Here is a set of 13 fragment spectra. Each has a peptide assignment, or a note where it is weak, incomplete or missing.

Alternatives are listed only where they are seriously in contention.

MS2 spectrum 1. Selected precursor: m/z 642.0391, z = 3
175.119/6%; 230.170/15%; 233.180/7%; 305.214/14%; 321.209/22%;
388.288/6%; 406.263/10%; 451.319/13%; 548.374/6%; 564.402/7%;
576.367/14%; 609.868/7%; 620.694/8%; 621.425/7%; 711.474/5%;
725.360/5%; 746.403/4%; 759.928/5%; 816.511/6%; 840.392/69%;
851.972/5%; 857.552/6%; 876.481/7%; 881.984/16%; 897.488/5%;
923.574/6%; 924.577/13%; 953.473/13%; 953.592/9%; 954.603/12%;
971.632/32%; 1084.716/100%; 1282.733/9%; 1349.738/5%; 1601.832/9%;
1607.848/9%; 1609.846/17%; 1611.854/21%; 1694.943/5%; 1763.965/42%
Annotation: 1084.716 (y7), 840.392 (b5), 971.632 (y6), 305.214 (intact tag), 576.367 (b3), 953.473 (b6), 451.319 (y1), 954.603 (y6-NH3), 406.263 (b1), 621.425 (y3), 564.402 (y2), 857.552 (y5-NH3), 548.374 (a3), 759.928 (y11++), 725.360 (b4)
Matches: {"[+304.2071]-TAVC[+45.9877]DIPPRGLK[+304.2071]": "90%"}

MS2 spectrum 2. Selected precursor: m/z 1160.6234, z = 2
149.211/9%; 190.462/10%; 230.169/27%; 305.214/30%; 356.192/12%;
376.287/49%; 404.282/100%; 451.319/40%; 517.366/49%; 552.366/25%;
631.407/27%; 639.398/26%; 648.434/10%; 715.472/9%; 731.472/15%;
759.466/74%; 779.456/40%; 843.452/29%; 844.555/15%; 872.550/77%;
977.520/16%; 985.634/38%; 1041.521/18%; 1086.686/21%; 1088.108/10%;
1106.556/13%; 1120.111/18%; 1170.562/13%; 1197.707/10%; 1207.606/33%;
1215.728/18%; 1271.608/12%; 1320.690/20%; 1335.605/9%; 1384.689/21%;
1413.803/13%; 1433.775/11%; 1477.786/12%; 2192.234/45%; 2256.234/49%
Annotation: 404.282 (b1), 872.550 (b5), 759.466 (b4), 376.287 (a1), 517.366 (b2), 779.456 (y5-CH4SO), 451.319 (y1), 985.634 (b6), 305.214 (intact tag), 843.452 (y5), 631.407 (b3), 639.398 (y3), 552.366 (y2), 1384.689 (y10-CH4SO), 1086.686 (b7), 1215.728 (b8), 1041.521 (y7-CH4SO), 731.472 (a4), 844.555 (a5), 1170.562 (y8-CH4SO), 1477.786 (b10), 356.192 (internal-INQ), 1271.608 (y9-CH4SO), 1197.707 (b8-H2O), 1335.605 (y9)
Matches: {"[+304.2071]-VINQILTEM[+15.9949]DGM[+15.9949]STK[+304.2071]": "99%"}
Calculated mass: 2319.2311 Da
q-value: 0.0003
Protein match: Transitional endoplasmic reticulum ATPase (Vcp, Q01853)
Taxon: Mus musculus

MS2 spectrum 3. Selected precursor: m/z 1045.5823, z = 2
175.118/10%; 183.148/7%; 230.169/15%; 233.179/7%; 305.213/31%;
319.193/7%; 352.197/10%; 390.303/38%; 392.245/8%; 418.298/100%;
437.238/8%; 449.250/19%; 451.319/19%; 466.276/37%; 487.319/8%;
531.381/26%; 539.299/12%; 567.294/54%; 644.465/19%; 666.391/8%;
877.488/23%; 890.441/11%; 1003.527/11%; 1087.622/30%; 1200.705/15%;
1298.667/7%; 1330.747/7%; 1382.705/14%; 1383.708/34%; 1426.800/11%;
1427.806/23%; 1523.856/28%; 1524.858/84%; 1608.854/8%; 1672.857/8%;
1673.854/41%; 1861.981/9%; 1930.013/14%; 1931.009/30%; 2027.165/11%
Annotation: 418.298 (b1), 567.294 (b2), 390.303 (a1), 466.276 (y4), 305.213 (intact tag), 1087.622 (y11), 1523.856 (y15), 877.488 (y9), 449.250 (y4-NH3), 1200.705 (y12), 539.299 (a2), 1003.527 (b6), 890.441 (b5), 1426.800 (y14), 352.197 (y3-NH3), 175.118 (y1), 437.238 (internal-PPEL), 1672.857 (y16)
Matches: {"[+304.2071]-LC[+45.9877]PPELPIPGSGLPPPR": "90%"}
Protein match: Multifunctional protein CAD (Cad, B2RQC6)
Taxon: Mus musculus

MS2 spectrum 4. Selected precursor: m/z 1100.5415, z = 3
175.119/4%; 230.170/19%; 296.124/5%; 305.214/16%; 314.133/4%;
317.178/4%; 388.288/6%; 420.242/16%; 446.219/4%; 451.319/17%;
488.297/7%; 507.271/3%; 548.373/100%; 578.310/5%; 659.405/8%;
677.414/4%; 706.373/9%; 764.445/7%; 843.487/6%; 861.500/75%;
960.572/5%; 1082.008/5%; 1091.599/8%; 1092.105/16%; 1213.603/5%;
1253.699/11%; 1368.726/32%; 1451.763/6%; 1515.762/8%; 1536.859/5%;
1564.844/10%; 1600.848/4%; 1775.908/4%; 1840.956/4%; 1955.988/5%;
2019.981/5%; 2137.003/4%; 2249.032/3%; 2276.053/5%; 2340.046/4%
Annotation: 548.373 (y2), 861.500 (y5), 1368.726 (b7), 451.319 (y1), 420.242 (b1), 305.214 (intact tag), 1253.699 (b6), 1564.844 (b9-CH4SO), 706.373 (b4), 1515.762 (b8), 659.405 (y3-H2O), 764.445 (y4), 843.487 (y5-H2O), 1451.763 (b8-CH4SO), 960.572 (y6), 1955.988 (b12-CH4SO), 2019.981 (b12), 2276.053 (b15-CH4SO), 296.124 (internal-PSE-H2O), 578.310 (b3), 677.414 (y3), 314.133 (internal-PSE), 1775.908 (b10), 1840.956 (b11-CH4SO), 2340.046 (b15), 507.271 (b2)
Matches: {"[+304.2071]-DSAQK[+304.2071]DDM[+15.9949]IFEDC[+45.9877]GNVPSEPK[+304.2071]": "90%"}
Protein match: Sodium/potassium-transporting ATPase subunit beta-1 (Atp1b1, P14094)
Taxon: Mus musculus

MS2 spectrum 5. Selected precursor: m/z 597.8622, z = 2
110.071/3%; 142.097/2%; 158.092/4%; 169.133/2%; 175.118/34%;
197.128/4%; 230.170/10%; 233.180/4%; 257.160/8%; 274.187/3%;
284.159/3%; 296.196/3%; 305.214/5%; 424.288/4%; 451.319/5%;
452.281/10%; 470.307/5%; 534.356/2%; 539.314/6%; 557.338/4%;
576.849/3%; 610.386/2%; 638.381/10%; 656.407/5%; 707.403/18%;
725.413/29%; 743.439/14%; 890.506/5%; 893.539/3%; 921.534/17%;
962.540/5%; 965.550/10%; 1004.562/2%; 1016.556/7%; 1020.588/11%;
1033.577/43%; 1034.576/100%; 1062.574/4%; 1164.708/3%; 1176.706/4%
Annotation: 175.118 (y1), 725.413 (b4), 707.403 (b4-H2O), 921.534 (b6), 743.439 (y7), 638.381 (b3), 452.281 (b1), 257.160 (y2-NH3), 539.314 (b2), 305.214 (intact tag), 470.307 (y4), 656.407 (y6), 557.338 (y5), 424.288 (a1), 197.128 (internal-PV), 158.092 (y1-NH3), 893.539 (a6), 284.159 (internal-VSP), 274.187 (y2), 296.196 (internal-PVV), 610.386 (a3), 169.133 (internal-PV-CO)
Matches: {"[+304.2071]-FSVSPVVR": "99%"}
Calculated mass: 1193.7093 Da
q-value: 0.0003
Protein match: Elongation factor 2 (Eef2, P58252)
Taxon: Mus musculus

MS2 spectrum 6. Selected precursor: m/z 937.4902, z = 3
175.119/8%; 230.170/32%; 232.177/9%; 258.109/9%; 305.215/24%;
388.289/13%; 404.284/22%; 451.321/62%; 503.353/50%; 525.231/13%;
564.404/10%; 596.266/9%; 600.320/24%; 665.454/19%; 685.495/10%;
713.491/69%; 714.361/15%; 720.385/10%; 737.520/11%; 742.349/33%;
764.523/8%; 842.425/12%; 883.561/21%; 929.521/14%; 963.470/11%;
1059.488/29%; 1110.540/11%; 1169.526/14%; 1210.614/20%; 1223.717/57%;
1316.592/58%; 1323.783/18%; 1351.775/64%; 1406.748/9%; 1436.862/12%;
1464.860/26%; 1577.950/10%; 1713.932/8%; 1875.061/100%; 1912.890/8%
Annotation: 1351.775 (b6), 451.321 (y1), 1223.717 (b5), 1464.860 (b7), 600.320 (y2), 305.215 (intact tag), 1323.783 (a6), 714.361 (y3), 1169.526 (y7-CH4SO), 1436.862 (a7), 842.425 (y4), 737.520 (b1), 1577.950 (b8)
Matches: {"[+304.2071]-K[+304.2071]LEEDQIIM[+15.9949]EDQNC[+45.9877]K[+304.2071]": "90%"}
Protein match: Myosin-9 (Myh9, Q8VDD5)
Taxon: Mus musculus

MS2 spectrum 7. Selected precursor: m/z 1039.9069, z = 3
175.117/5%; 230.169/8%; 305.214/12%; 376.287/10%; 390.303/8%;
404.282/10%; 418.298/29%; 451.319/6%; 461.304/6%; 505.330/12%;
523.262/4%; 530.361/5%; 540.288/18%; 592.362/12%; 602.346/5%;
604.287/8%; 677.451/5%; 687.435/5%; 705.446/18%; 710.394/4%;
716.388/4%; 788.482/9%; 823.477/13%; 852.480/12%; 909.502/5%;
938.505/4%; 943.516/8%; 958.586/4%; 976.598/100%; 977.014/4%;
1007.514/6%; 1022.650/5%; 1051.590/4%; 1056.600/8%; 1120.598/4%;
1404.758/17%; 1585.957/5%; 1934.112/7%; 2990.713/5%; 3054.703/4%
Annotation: 540.288 (y5-CH4SO), 1404.758 (y13-CH4SO), 823.477 (y8-CH4SO), 305.214 (intact tag), 376.287 (a1), 404.282 (b1), 604.287 (y5), 1056.600 (b7-CH4SO), 943.516 (b6-CH4SO), 1934.112 (y15-CH4SO), 1007.514 (b6), 1585.957 (b9-CH4SO), 602.346 (b3-CH4SO), 175.117 (y1), 710.394 (y7-CH4SO), 1051.590 (y10-CH4SO), 1120.598 (b7), 938.505 (y9-CH4SO), 716.388 (b4-CH4SO)
Matches: {"[+304.2071]-VM[+15.9949]DNLNLPK[+304.2071]PQQIDIAVPANM[+15.9949]R": "60%"}

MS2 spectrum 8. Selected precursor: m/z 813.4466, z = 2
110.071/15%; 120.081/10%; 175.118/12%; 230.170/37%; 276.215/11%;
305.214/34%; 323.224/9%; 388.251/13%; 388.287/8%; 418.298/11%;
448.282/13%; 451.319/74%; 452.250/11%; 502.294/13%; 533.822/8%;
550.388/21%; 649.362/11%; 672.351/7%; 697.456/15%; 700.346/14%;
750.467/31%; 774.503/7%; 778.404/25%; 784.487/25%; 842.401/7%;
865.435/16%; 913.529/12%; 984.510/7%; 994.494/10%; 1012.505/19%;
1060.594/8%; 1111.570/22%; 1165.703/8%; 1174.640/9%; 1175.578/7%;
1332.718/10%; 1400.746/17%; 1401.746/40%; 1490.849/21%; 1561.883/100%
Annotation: 451.319 (y1), 305.214 (intact tag), 784.487 (y4), 778.404 (b4-CH4SO), 1111.570 (b7-CH4SO), 550.388 (y2), 1012.505 (b6-CH4SO), 865.435 (b5-CH4SO), 697.456 (y3), 502.294 (b2-CH4SO), 913.529 (y5), 452.250 (b1), 649.362 (b3-CH4SO), 120.081 (F immonium), 1174.640 (y7), 1060.594 (y6), 842.401 (b4), 1175.578 (b7)
Matches: {"[+304.2071]-M[+15.9949]NFESFVK[+304.2071]": "99%"}
Calculated mass: 1624.8780 Da
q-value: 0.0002
Protein match: DNA mismatch repair protein Msh2 (Msh2, P43247)
Taxon: Mus musculus

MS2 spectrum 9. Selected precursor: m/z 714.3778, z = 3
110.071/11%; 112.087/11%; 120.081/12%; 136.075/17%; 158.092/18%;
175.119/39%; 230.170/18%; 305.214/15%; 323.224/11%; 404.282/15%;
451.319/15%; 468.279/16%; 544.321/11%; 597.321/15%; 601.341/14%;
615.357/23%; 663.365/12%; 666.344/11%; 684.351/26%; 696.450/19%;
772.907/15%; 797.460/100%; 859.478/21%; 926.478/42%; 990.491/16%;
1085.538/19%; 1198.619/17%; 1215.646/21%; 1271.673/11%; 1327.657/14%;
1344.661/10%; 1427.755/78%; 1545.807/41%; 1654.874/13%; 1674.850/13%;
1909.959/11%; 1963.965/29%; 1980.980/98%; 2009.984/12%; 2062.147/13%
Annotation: 797.460 (y7), 926.478 (b5), 175.119 (y1), 684.351 (b3), 1215.646 (y10), 1085.538 (y9-NH3), 158.092 (y1-NH3), 1198.619 (y10-NH3), 136.075 (Y immonium), 468.279 (b1), 597.321 (b2), 305.214 (intact tag), 772.907 (y13++), 601.341 (y5), 1909.959 (b13), 112.087 (R-NH3 immonium), 666.344 (b3-H2O), 1344.661 (b8)
Matches: {"[+304.2071]-YESLELC[+45.9877]RPVLQQGR": "90%"}

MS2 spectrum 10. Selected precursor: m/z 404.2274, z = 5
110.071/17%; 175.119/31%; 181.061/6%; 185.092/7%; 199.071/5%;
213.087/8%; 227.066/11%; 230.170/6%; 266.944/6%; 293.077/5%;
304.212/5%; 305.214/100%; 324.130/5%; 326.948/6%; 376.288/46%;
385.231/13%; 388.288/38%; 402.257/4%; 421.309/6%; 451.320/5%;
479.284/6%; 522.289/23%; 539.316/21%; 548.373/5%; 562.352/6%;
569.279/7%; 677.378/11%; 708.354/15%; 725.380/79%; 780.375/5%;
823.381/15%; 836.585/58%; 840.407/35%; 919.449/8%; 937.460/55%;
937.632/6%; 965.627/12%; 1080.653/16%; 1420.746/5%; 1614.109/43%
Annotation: 305.214 (intact tag), 725.380 (y6), 836.585 (b2), 937.460 (y8), 376.288 (a1), 840.407 (y7), 175.119 (y1), 522.289 (y4-NH3), 539.316 (y4), 110.071 (H immonium), 1080.653 (b4), 708.354 (y6-NH3), 823.381 (y7-NH3), 385.231 (y3-NH3), 965.627 (b3), 677.378 (internal-K[+304.2071]ED), 213.087 (internal-DP), 919.449 (y8-H2O), 185.092 (internal-DP-CO), 562.352 (internal-K[+304.2071]E), 937.632 (a3), 324.130 (internal-GEH), 402.257 (y3)
Matches: {"[+304.2071]-VK[+304.2071]EDPDGEHARR": "99%"}
Calculated mass: 2016.0998 Da
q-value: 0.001
Protein match: Heterogeneous nuclear ribonucleoprotein M (Hnrnpm, Q9D0E1)
Taxon: Mus musculus

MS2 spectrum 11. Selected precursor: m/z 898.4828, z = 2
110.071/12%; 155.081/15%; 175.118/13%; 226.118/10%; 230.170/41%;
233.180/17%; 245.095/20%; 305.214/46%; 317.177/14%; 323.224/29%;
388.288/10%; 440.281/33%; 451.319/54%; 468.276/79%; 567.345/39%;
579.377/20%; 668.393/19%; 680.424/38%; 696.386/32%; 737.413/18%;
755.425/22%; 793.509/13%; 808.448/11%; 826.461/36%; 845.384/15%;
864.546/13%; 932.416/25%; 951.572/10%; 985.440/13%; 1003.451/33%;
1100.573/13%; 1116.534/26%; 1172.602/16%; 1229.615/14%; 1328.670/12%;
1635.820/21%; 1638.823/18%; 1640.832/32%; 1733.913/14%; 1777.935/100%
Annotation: 468.276 (b1), 451.319 (y1), 305.214 (intact tag), 567.345 (b2), 680.424 (y3), 1003.451 (b6), 440.281 (a1), 696.386 (b3), 1116.534 (b7), 932.416 (b5), 579.377 (y2), 668.393 (a3), 845.384 (b4), 1229.615 (y8), 1100.573 (y7), 793.509 (y4), 864.546 (y5), 985.440 (b6-H2O), 951.572 (y6)
Matches: {"[+304.2071]-YVEC[+45.9877]SALTQK[+304.2071]": "90%"}

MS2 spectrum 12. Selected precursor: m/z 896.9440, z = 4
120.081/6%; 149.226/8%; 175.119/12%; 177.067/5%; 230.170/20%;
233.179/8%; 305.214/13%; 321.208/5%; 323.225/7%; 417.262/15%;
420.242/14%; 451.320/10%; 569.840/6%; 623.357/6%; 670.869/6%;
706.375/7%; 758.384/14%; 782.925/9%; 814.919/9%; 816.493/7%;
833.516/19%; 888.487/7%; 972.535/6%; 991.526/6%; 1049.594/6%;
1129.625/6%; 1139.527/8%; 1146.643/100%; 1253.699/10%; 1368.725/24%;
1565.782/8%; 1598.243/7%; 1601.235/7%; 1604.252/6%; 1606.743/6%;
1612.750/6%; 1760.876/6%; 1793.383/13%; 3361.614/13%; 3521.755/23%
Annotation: 1146.643 (y7), 1368.725 (b7), 833.516 (y4), 417.262 (y4++), 420.242 (b1), 758.384 (b8++), 305.214 (intact tag), 175.119 (y1), 1253.699 (b6), 814.919 (b9++), 1565.782 (y11), 816.493 (y4-NH3), 706.375 (b4), 972.535 (internal-PSEPK[+304.2071]E), 1049.594 (y6), 1129.625 (y7-NH3), 569.840 (b5++), 623.357 (y8++), 120.081 (F immonium)
Matches: {"[+304.2071]-DSAQK[+304.2071]DDM[+15.9949]IFEDC[+45.9877]GNVPSEPK[+304.2071]ER": "90%"}
Protein match: Sodium/potassium-transporting ATPase subunit beta-1 (Atp1b1, P14094)
Taxon: Mus musculus

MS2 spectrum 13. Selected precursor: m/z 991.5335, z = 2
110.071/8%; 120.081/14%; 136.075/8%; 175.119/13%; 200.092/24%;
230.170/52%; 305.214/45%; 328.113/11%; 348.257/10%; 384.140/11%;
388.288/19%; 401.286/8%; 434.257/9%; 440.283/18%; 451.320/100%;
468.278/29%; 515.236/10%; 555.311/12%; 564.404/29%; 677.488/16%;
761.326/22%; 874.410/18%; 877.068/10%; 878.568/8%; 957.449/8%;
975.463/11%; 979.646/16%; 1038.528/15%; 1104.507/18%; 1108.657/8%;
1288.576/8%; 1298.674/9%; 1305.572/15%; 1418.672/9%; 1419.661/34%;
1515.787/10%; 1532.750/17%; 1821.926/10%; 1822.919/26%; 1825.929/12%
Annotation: 451.320 (y1), 305.214 (intact tag), 468.278 (b1), 564.404 (y2), 761.326 (b4), 874.410 (b5), 1104.507 (b7), 440.283 (a1), 677.488 (y3), 1305.572 (b9), 555.311 (b2), 975.463 (b6), 1418.672 (b10), 878.568 (y5), 136.075 (Y immonium), 957.449 (b6-H2O), 1108.657 (y7)
Matches: {"[+304.2071]-YSGC[+45.9877]LTESNLIK[+304.2071]": "90%"}
Protein match: Protein-glutamine gamma-glutamyltransferase 2 (Tgm2, P21981)
Taxon: Mus musculus

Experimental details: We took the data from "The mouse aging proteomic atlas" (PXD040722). The sample under study is from Mus musculus. Peptides were generated by digestion with trypsin. Instrument of acquisition: Orbitrap Fusion Lumos.